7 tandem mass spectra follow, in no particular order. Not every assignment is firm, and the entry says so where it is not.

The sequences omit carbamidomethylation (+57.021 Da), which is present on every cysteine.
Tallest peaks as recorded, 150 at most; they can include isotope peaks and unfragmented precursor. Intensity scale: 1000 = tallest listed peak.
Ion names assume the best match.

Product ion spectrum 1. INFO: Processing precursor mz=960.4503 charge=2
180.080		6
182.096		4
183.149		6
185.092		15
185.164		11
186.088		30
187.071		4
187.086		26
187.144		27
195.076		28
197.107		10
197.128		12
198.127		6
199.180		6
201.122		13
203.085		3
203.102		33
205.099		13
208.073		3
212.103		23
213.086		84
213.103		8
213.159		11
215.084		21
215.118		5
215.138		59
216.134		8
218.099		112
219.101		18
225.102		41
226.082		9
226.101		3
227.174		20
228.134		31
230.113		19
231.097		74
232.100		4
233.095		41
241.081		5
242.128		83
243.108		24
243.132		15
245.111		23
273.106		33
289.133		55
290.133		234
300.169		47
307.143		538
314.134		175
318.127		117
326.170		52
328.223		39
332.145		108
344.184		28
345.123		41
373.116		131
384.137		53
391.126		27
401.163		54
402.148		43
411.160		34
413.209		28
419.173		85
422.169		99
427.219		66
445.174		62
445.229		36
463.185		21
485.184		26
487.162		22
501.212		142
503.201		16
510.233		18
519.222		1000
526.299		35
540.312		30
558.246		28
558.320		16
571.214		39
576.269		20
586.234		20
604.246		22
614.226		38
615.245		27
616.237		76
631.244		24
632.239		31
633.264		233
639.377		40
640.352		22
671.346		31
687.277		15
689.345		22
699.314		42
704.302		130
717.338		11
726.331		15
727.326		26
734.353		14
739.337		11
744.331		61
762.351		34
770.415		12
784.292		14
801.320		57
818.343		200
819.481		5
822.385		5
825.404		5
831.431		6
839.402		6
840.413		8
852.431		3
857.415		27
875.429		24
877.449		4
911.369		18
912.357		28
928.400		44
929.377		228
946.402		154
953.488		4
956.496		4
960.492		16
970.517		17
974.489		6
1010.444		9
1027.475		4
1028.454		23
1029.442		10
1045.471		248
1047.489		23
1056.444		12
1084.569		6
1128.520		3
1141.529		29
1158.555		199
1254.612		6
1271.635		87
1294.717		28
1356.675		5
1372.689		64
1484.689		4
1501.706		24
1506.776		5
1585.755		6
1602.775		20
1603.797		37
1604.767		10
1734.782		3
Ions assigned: none
Sequences that fit: unknown
Observed mass: 1918.886 Da

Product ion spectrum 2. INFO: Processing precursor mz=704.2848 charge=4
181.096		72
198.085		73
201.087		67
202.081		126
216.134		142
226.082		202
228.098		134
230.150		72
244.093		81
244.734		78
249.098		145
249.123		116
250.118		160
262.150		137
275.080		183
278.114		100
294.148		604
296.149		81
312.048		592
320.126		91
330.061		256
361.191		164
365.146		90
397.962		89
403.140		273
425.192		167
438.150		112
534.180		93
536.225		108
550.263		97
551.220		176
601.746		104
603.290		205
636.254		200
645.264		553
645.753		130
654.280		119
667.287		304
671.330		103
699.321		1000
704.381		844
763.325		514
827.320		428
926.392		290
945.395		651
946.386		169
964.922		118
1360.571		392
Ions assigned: 294.148 (y2) | 425.192 (y3) | 667.287 (y5) | 827.320 (y6) | 699.321 (b5) | 945.395 (b7) | 654.280 (b11++) | 230.150 (y2-CH4SO) | 361.191 (y3-CH4SO) | 536.225 (y4-NH3) | 603.290 (y5-CH4SO) | 763.325 (y6-CH4SO) | 926.392 (y7-CH4SO) | 551.220 (b9-H2O++) | 601.746 (b10-H2O++) | 645.264 (b11-H2O++) | 645.753 (b11-NH3++) | 1360.571 (b12-H2O) | 249.123 (a2) | 671.330 (a5) | 202.081 (internal SN) | 250.118 (internal NY-CO) | 275.080 (internal CN) | 278.114 (internal NY) | 365.146 (internal SNY) | 403.140 (internal CNQ) | 534.180 (internal CNQM)
Sequences that fit:
- FERQ(deam)HMDSSTSAASSSNYCNQMM(ox)K, possible
- FER(cit)QHMDSSTSAASSSNYCNQMM(ox)K, unlikely
- FERQ(deam)HMDSSTSAASSSNYCNQM(ox)MK, unlikely
The doubt is over which residue is modified.
Observed mass: 2813.110 Da

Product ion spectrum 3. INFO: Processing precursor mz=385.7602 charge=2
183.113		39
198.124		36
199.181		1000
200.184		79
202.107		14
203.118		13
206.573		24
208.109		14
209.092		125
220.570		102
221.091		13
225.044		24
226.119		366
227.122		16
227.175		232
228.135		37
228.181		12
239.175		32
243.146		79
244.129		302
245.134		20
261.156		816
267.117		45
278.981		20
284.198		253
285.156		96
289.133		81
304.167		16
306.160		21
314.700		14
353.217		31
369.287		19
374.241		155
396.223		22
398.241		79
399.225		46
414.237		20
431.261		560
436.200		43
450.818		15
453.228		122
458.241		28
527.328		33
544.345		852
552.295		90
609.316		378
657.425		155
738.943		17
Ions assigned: 261.156 (y2) | 374.241 (y3) | 544.345 (y5) | 657.425 (y6) | 227.175 (b2) | 284.198 (b3) | 243.146 (y2-H2O) | 244.129 (y2-NH3) | 199.181 (a2) | 228.135 (internal IN) | 398.241 (internal GIIN) | 200.184 (a2 isotope) | 228.181 (b2 isotope) | 245.134 (y2-NH3 isotope)
Sequences that fit:
- LIGIINK, likely
Observed mass: 769.506 Da

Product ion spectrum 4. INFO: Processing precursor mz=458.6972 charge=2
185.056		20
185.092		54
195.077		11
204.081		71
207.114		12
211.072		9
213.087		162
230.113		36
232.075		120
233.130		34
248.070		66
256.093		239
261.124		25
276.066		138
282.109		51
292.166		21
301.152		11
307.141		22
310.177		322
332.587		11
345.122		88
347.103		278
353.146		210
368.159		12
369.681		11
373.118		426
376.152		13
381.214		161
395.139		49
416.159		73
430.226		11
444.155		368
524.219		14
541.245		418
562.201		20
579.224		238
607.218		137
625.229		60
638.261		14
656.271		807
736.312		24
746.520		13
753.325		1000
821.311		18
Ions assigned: 310.177 (y2) | 381.214 (y3) | 541.245 (y4) | 656.271 (y5) | 753.325 (y6) | 261.124 (b2) | 376.152 (b3) | 607.218 (b5) | 292.166 (y2-H2O) | 524.219 (y4-NH3) | 233.130 (a2) | 579.224 (a5) | 185.092 (internal PN(deam)-CO) | 204.081 (internal CA-CO) | 213.087 (internal PN(deam)) | 232.075 (internal CA) | 248.070 (internal N(deam)C-CO) | 276.066 (internal N(deam)C) | 347.103 (internal N(deam)CA) | 373.118 (internal PN(deam)C) | 395.139 (internal CAY) | 444.155 (internal PN(deam)CA)
Sequences that fit:
- YPN(deam)CAYK, confident
PTMs: deamidation on N3
Molecular formula: C41H57N9O13S
Share of listed intensity explained: 83%
Observed mass: 915.380 Da

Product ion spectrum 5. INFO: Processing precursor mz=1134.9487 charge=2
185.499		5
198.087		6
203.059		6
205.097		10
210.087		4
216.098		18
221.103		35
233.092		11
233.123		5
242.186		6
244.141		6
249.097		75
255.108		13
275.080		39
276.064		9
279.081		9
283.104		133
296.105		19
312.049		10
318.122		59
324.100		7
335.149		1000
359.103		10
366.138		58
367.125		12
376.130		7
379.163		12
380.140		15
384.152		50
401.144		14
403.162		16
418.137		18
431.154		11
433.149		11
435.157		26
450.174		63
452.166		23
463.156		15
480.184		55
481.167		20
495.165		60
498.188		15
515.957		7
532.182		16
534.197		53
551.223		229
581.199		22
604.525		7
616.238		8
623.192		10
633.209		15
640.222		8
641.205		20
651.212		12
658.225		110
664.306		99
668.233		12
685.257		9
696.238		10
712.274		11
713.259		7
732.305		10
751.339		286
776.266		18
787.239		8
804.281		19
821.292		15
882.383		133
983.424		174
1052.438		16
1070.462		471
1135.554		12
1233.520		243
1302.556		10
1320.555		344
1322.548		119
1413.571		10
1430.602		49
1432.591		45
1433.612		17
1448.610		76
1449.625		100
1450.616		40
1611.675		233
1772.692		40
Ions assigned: 335.149 (y2) | 450.174 (y3) | 551.223 (y4) | 664.306 (y5) | 751.339 (y6) | 882.383 (y7) | 983.424 (y8) | 1070.462 (y9) | 1233.520 (y10) | 1320.555 (y11) | 1448.610 (y12) | 1611.675 (y13) | 283.104 (b3) | 384.152 (b4) | 498.188 (b5) | 658.225 (b6) | 821.292 (b7) | 318.122 (y2-NH3) | 433.149 (y3-NH3) | 534.197 (y4-NH3) | 1052.438 (y9-H2O) | 1302.556 (y11-H2O) | 1430.602 (y12-H2O) | 366.138 (b4-H2O) | 367.125 (b4-NH3) | 480.184 (b5-H2O) | 481.167 (b5-NH3) | 640.222 (b6-H2O) | 641.205 (b6-NH3) | 255.108 (a3) | 198.087 (internal TN-H2O) | 216.098 (internal TN) | 275.080 (internal NC) | 276.064 (internal DC) | 296.105 (internal CY-CO) | 324.100 (internal CY) | 376.130 (internal TNC) | 379.163 (internal YQS) | 1449.625 (y12 isotope) | 1450.616 (y12 2nd isotope)
Sequences that fit:
- N(-nh3)GQTNCYQSYSTMSITDCR, likely
Observed mass: 2267.883 Da

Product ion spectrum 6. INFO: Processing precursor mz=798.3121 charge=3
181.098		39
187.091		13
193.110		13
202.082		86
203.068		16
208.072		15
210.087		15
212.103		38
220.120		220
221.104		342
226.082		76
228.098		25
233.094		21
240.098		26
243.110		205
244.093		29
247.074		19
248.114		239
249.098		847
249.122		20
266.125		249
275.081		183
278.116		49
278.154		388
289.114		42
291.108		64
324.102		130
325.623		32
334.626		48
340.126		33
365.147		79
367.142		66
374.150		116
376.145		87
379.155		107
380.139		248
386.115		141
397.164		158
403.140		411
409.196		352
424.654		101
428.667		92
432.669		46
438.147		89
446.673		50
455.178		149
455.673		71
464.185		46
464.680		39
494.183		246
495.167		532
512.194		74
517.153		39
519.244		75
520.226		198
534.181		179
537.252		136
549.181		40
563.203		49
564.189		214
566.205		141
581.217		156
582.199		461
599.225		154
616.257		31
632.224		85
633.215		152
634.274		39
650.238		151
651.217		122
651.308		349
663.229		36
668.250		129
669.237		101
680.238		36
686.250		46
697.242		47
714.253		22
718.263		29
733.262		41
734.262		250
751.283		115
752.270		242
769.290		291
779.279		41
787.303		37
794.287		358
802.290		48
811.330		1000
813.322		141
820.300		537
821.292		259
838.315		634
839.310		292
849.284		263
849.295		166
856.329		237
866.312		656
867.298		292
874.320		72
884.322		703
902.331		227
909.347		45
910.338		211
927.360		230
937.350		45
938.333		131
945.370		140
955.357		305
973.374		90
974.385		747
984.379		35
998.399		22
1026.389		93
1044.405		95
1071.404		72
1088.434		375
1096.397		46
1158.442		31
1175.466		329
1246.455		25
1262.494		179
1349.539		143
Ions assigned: 278.154 (y2) | 409.196 (y3) | 537.252 (y4) | 651.308 (y5) | 811.330 (y6) | 974.385 (y7) | 1088.434 (y8) | 1175.466 (y9) | 1262.494 (y10) | 1349.539 (y11) | 266.125 (b2) | 397.164 (b3) | 512.194 (b4) | 599.225 (b5) | 686.250 (b6) | 787.303 (b7) | 902.331 (b8) | 973.374 (b9) | 1044.405 (b10) | 519.244 (y4-H2O) | 520.226 (y4-NH3) | 634.274 (y5-NH3) | 794.287 (y6-NH3) | 1071.404 (y8-NH3) | 1158.442 (y9-NH3) | 248.114 (b2-H2O) | 249.098 (b2-NH3) | 379.155 (b3-H2O) | 380.139 (b3-NH3) | 494.183 (b4-H2O) | 495.167 (b4-NH3) | 581.217 (b5-H2O) | 582.199 (b5-NH3) | 291.108 (b5-H2O++) | 668.250 (b6-H2O) | 669.237 (b6-NH3) | 334.626 (b6-H2O++) | 769.290 (b7-H2O) | 884.322 (b8-H2O) | 955.357 (b9-H2O) | 1026.389 (b10-H2O) | 984.379 (b18-NH3++) | 945.370 (a9) | 202.082 (internal SN) | 203.068 (internal DS) | 243.110 (internal NQ) | 247.074 (internal MD) | 275.081 (internal CN) | 278.116 (internal NY) | 289.114 (internal SSN) | 324.102 (internal YC) | 365.147 (internal SNY) | 374.150 (internal NQM) | 376.145 (internal SSSN) | 403.140 (internal CNQ) | 438.147 (internal NYC) | 534.181 (internal CNQM) | 566.205 (internal YCNQ)
Sequences that fit:
- QHMDSSTS(fo)AASSSNYCNQMMK, probable
PTMs: formylation on S8
Molecular formula: C92H145N29O38S4
Share of listed intensity explained: 61%
Observed mass: 2391.914 Da

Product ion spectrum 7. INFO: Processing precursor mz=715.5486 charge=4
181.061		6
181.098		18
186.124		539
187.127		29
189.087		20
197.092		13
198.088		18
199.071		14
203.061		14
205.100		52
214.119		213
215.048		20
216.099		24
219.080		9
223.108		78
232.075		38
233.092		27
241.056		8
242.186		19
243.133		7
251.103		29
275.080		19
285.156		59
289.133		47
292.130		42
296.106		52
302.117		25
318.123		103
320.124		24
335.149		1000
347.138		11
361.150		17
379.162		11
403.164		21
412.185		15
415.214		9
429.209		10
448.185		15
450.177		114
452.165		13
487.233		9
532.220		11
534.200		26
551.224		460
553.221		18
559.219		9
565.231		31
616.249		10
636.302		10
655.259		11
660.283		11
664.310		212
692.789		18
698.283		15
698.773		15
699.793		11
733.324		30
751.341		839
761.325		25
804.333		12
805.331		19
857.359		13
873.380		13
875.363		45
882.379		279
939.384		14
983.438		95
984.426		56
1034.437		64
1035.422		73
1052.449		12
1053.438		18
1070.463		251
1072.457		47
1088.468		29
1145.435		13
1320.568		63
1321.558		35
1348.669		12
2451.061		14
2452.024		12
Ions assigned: 335.149 (y2) | 450.177 (y3) | 551.224 (y4) | 664.310 (y5) | 751.341 (y6) | 882.379 (y7) | 983.438 (y8) | 1070.463 (y9) | 1320.568 (y11) | 214.119 (b2) | 285.156 (b3) | 873.380 (b8) | 1088.468 (b10) | 318.123 (y2-NH3) | 534.200 (y4-NH3) | 733.324 (y6-H2O) | 1052.449 (y9-H2O) | 1053.438 (y9-NH3) | 197.092 (b2-NH3) | 616.249 (b11-NH3++) | 805.331 (b14-NH3++) | 186.124 (a2) | 189.087 (internal ST) | 198.088 (internal TN-H2O) | 216.099 (internal TN) | 219.080 (internal MS) | 223.108 (internal SY-CO) | 232.075 (internal AC) | 233.092 (internal SY-H2O) | 251.103 (internal SY) | 275.080 (internal NC) | 289.133 (internal CK) | 292.130 (internal YQ) | 361.150 (internal YQS-H2O) | 379.162 (internal YQS) | 429.209 (internal KN(deam)GQ) | 187.127 (a2 isotope)
Sequences that fit:
- NVACKN(deam)GQTNCYQSYSTMSITDCR, likely
- NVACKNGQ(deam)TNCYQSYSTMSITDCR, unlikely
Observed mass: 2858.165 Da

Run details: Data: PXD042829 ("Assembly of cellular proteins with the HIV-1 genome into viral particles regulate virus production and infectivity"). The material is from Homo sapiens. Cleaved with trypsin. The experiment used Q Exactive as its mass spectrometer. These are deconvoluted peaks, so an ion of higher charge, the precursor included, can appear at its 1+ m/z.